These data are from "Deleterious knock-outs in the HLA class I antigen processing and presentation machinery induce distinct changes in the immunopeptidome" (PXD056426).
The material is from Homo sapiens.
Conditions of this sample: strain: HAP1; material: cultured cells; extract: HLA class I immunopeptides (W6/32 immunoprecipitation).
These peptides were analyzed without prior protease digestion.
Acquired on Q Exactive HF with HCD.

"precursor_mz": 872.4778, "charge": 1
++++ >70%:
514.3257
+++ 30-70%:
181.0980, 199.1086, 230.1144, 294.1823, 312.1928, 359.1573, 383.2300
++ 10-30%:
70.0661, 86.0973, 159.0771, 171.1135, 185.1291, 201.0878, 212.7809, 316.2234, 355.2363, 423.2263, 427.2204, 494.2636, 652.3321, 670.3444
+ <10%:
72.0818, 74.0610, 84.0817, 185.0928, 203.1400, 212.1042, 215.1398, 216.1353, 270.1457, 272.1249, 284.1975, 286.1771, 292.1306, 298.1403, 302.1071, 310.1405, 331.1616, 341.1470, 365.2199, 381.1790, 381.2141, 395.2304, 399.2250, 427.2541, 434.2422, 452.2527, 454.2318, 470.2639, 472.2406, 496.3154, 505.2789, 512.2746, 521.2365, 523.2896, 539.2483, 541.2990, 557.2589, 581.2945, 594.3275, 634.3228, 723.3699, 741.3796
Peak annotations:
- 70.0661: imm P
- 74.0610: imm T
- 86.0973: imm L/I
- 159.0771: b2
- 185.1291: y2-H2O
- 203.1400: y2
- 230.1144: b3
- 272.1249: int. AAE
- 286.1771: int. TLA
- 294.1823: int. PTL-H2O
- 298.1403: int. AEP
- 312.1928: int. PTL
- 316.2234: y3
- 331.1616: a4
- 341.1470: b4-H2O
- 359.1573: b4
- 383.2300: int. PTLA
- 496.3154: y5-H2O
- 514.3257: y5
- 539.2483: b6-H2O
- 557.2589: b6
- 652.3321: b7-H2O
- 670.3444: b7
- 723.3699: b8-H2O
- 741.3796: b8
Rank 1: SAAEPTLAL
Probability correct: 0.99
Elemental formula: C38H65N9O14
Precursor mass error: +6.2 ppm
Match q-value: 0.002
Protein: Insulin receptor substrate 4 (IRS4, O14654)
Organism: Homo sapiens
Order not shown by the fragments: S1-A2, P5-T6